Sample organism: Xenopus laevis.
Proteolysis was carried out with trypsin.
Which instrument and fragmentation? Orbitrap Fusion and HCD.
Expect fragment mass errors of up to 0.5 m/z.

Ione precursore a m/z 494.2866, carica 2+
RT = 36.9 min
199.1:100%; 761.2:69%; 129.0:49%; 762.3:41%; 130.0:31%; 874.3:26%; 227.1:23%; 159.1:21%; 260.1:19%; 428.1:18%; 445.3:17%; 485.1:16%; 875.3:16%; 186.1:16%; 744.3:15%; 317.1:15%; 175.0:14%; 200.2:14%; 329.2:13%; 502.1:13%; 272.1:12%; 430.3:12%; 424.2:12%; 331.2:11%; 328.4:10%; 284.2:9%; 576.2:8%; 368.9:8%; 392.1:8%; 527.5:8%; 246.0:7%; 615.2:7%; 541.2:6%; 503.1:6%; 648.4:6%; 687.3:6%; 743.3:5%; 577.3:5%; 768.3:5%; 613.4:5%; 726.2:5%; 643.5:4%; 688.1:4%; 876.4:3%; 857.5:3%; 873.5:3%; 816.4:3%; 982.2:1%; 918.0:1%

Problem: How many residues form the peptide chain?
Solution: A total of 9 residues.

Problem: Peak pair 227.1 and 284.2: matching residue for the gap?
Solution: The spacing comes out at 57.1. That corresponds to glycine (G), residue mass 57.0.

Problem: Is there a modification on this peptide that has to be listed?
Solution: No.

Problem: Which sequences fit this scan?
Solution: ILGQMNAKL
Match confidence: 99%
Runners-up: none

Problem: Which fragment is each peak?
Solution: a2 (199.1); y7 (761.2); y7 13C (762.3); y8 (874.3); b2 (227.1); y2 (260.1); y4 (445.3); parent-H2O++ (485.1); y8 13C (875.3); y7-NH3 (744.3); y3 (331.2); b3 (284.2); y5 (576.2); y6-NH3 (687.3); y7-H2O (743.3); y8-NH3 (857.5)

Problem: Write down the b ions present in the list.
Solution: b2 and b3.